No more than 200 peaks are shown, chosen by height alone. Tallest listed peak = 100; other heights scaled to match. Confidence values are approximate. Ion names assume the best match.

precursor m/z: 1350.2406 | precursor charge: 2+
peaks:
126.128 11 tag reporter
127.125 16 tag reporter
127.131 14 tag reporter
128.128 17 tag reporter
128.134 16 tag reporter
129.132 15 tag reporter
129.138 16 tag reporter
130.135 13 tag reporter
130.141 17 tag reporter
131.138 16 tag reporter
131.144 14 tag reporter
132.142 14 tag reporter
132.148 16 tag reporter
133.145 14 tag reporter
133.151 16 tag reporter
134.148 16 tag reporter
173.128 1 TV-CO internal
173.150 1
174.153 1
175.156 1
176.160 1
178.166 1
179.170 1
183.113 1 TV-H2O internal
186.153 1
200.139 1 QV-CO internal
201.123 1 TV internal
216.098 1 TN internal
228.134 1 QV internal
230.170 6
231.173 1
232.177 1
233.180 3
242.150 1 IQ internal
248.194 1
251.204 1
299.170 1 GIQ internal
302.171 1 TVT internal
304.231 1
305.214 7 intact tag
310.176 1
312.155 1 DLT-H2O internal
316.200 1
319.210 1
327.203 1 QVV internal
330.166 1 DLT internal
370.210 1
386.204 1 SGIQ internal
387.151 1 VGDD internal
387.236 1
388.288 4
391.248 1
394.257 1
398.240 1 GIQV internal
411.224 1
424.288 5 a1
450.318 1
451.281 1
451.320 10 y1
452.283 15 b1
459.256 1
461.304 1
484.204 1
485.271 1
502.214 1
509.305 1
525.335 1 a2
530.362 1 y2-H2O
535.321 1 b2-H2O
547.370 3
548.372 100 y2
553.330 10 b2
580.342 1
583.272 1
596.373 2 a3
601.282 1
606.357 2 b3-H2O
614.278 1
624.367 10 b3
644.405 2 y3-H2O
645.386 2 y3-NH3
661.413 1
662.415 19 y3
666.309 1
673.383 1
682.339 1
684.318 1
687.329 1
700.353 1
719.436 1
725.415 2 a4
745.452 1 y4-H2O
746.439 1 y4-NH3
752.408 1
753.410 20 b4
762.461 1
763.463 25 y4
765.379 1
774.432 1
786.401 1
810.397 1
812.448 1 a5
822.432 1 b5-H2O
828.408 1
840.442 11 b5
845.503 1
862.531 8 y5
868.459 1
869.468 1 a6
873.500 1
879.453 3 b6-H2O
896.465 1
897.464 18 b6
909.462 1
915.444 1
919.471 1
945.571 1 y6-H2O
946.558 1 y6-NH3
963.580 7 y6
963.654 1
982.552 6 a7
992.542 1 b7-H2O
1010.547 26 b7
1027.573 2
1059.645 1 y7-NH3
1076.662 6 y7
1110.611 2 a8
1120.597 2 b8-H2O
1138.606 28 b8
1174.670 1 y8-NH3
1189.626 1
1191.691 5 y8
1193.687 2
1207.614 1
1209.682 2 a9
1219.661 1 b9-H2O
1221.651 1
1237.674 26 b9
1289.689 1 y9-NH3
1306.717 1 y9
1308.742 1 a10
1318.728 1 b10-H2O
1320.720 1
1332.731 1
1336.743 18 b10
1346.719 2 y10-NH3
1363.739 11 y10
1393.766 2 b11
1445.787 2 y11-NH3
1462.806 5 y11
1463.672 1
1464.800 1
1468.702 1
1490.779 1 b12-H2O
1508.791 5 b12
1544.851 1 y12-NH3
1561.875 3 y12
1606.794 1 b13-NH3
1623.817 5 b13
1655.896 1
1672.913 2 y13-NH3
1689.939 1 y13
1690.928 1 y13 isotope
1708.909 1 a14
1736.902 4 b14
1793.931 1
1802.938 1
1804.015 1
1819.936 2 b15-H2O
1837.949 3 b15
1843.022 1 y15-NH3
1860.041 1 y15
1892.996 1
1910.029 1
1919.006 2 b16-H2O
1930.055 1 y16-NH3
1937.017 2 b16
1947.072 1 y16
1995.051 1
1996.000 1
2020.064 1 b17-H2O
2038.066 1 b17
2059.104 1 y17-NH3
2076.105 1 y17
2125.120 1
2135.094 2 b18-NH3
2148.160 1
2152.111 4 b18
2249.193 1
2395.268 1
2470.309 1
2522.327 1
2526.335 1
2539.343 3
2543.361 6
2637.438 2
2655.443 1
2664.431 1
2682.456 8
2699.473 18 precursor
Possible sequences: {"(tmtpro)-FTAESGIQVVGDDLTVTNPK(tmtpro)": "almost certain"}
Modifications: a TMTpro tag on the N-terminus and a TMTpro tag on K20
Formula: C107[13C]14H197N25[15N]4O39
Precursor mass error: -0.3 ppm
Explained intensity: 91%
Protein match: phosphopyruvate hydratase (LOC103054153, A0A9F2RFP1)
Protein's organism: Python bivittatus
Residues the ladder does not order: none

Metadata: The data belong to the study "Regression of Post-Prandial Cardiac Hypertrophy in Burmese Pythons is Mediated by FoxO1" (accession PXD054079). Taxon: Python bivittatus. Conditions of this sample: material: heart ventricle tissue; mixed: pooled feeding timepoints (TMT multiplex). The proteins underwent trypsin digestion. The measurements were made on Q Exactive HF-X. Where isotope peaks gave a fragment's charge, it was converted to its singly charged m/z.